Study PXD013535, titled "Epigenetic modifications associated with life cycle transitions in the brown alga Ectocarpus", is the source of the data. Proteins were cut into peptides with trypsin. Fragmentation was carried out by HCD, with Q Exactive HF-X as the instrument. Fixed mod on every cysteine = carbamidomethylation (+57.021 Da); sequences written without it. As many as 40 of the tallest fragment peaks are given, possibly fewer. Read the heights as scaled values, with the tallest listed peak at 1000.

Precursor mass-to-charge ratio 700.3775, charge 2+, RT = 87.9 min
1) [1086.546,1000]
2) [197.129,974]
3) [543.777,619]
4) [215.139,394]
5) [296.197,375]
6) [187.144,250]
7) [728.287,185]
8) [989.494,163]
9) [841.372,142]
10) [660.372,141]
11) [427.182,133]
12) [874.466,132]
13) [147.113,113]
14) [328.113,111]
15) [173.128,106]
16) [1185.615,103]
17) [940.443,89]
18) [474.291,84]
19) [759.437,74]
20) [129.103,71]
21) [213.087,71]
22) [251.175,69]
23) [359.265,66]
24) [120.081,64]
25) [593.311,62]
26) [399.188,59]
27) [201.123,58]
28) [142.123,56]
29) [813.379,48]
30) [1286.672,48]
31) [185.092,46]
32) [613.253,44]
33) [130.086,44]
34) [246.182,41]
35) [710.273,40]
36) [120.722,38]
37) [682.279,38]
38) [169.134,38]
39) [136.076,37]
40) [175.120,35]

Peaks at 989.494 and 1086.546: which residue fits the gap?
A residue mass of 97.053, that of proline (P), matches the observed gap of 97.052.

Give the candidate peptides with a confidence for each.
ITVPDDVWDLVK 0.99

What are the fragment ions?
147.11 -> y1, 246.18 -> y2, 359.27 -> y3, 474.29 -> y4, 660.37 -> y5, 759.44 -> y6, 874.47 -> y7, 989.49 -> y8, 1086.55 -> y9, 543.78 -> y9^2, 1185.62 -> y10, 593.31 -> y10^2, 1286.67 -> y11, 215.14 -> b2, 129.10 -> y1-18, 130.09 -> y1-17, 197.13 -> b2-18, 296.20 -> b3-18, 187.14 -> a2, 173.13 -> internal TV-28, 185.09 -> internal PD-28, 201.12 -> internal TV, 213.09 -> internal PD, 328.11 -> internal PDD, 427.18 -> internal VPDD, 728.29 -> internal PDDVWD

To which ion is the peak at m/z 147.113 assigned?
Identity of m/z 147.113: y1 - the last residue (K), charge 1+.